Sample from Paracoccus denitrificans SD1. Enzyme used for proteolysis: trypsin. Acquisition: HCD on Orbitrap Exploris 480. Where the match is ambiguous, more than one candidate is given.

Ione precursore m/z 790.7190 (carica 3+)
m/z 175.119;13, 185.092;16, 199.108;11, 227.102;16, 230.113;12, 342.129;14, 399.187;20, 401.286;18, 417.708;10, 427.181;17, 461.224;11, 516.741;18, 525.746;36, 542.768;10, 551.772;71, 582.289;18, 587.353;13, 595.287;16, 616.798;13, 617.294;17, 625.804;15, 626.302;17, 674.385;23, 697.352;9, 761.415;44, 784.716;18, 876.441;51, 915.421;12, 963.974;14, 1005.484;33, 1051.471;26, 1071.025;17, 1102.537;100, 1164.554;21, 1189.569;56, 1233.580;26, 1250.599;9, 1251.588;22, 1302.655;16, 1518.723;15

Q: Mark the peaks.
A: y10 (1102.537) | y10++ (551.772) | y11 (1189.569) | y8 (876.441) | y7 (761.415) | b10-H2O++ (525.746) | y9 (1005.484) | b10-NH3 (1051.471) | y6 (674.385) | b12-NH3 (1251.588) | b11-NH3 (1164.554) | b11-H2O++ (582.289) | y3 (401.286) | precursor-H2O+++ (784.716) | y20++ (1071.025) | b4-NH3 (427.181) | b12-NH3++ (626.302) | y11++ (595.287) | y12 (1302.655) | internal SP (185.092) | internal PE (227.102) | y14 (1518.723) | b12-H2O++ (625.804) | y18++ (963.974) | internal PED (342.129) | y5 (587.353) | y1 (175.119) | b2 (230.113) | b9-H2O++ (461.224) | internal PE-CO (199.108) | y10-H2O++ (542.768) | b8-H2O++ (417.708) | b7-H2O (697.352) | b12-H2O (1250.599)

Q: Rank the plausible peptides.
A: QTDVASLHSEISPEDSSADIIR (near certain)

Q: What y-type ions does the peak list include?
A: y1, y3, y5, y6, y7, y8, y9, y10, y11, y12, y14, y18 and y20.

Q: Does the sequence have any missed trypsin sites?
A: No, none.

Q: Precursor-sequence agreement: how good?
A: The calculated m/z is 790.7188, so the error is +0.2 ppm.